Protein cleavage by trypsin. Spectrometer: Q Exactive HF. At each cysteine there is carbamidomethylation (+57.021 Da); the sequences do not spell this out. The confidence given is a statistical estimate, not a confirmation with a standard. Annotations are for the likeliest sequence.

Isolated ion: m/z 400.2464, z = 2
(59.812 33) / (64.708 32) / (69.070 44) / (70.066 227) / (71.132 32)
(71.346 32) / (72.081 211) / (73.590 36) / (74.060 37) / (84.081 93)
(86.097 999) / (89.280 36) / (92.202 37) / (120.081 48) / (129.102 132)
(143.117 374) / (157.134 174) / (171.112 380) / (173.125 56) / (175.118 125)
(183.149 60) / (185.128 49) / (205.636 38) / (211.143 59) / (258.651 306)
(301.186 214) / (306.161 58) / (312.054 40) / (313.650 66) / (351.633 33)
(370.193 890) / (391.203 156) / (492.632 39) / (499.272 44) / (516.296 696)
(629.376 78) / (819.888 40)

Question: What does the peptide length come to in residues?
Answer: Length: 7 residues.

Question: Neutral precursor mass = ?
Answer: 798.478 Da, i.e. (m/z − 1.00728) × 2.

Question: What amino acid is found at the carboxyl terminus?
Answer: Arginine, written R.

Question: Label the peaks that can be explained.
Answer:
* 70.066 = P immonium
* 72.081 = V immonium
* 86.097 = L/I immonium
* 143.117 = a2
* 171.112 = b2
* 175.118 = y1
* 183.149 = int(IP-CO)
* 211.143 = int(IP)
* 258.651 = y4²⁺
* 306.161 = y2
* 499.272 = y4-NH3
* 516.296 = y4
* 629.376 = y5

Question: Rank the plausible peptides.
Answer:
1. AVIPIMR [95%]

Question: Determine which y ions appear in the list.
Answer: y1, y2, y4 and y5.

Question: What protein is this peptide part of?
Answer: 3-ketoacyl-(Acyl-carrier-protein) reductase (fabG, A0ABM5LZX1), residues 122 to 128.

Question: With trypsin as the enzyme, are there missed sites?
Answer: Zero.

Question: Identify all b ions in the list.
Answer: b2.